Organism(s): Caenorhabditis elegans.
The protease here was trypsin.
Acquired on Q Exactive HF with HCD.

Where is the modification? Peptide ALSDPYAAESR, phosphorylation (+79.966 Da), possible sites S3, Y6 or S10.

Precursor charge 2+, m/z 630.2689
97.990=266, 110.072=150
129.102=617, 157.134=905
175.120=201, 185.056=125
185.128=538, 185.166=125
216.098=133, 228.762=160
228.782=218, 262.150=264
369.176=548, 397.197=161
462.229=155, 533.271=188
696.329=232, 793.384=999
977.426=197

When tested against y(7)^2+ at 397.197, y(6) at 696.329 and y(7) at 793.384, the placement at S3 holds and the placement at Y6 does not. Ion(s) y(2) at 262.150, y(6) at 696.329 and y(7) at 793.384: match for S3, no match for S10. The residue carrying it is S3: ALS(ph)DPYAAESR.

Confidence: 0.99
Assignments: y(1) at 175.120; y(2) at 262.150; y(4) at 462.229; y(5) at 533.271; y(6) at 696.329; y(7) at 793.384; y(7)^2+ at 397.197; b(2) at 185.128; y(9)-H3PO4 at 977.426; b(4)-H3PO4 at 369.176; a(2) at 157.134